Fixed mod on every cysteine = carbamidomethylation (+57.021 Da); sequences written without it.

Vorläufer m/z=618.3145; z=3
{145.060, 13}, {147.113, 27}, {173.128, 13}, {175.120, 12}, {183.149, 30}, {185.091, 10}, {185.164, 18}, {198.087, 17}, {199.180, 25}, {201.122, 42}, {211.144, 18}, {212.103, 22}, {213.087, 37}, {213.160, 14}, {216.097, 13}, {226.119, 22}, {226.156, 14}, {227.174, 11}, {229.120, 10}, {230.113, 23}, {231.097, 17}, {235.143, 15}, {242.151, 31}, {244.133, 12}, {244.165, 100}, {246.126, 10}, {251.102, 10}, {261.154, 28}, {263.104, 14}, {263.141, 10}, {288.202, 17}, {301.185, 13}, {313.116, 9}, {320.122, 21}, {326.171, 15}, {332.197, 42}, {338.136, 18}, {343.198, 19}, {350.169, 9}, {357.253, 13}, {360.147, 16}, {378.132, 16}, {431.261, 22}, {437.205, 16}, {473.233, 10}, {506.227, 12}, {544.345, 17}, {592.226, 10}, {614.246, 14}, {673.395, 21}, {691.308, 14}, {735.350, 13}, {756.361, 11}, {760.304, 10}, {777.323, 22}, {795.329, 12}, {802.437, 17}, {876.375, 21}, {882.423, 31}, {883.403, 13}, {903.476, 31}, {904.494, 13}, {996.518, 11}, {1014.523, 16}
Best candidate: GSQSSYVLQTEELVANK, almost certain
PTMs: none
Formula: C79H129N21O30
Backbone bonds with an ion: 10 of 16
Protein: Semenogelin-1 (SEMG1, P04279)
Location: 189-205
Cleavage: one end was not made by the enzyme
Interpreted peaks: b(2) at 145.060 | y(1) at 147.113 | y(2)-NH3 at 244.133 | y(2) at 261.154 | SSY-H2O internal at 320.122 | y(3) at 332.197 | SSY internal at 338.136 | LQT internal at 343.198 | SYV internal at 350.169 | b(4) at 360.147 | y(4) at 431.261 | SSYV internal at 437.205 | y(5) at 544.345 | b(6)-H2O at 592.226 | y(6) at 673.395 | b(7)-H2O at 691.308 | y(7) at 802.437 | y(8) at 903.476 | y(9)-NH3 at 1014.523

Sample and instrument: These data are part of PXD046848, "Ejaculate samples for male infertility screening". Species sampled: Homo sapiens. Sample details: material: whole ejaculate; clinical group: healthy normozoospermic fertile. Enzyme used for proteolysis: trypsin. Mass spectrometer used: Q Exactive HF.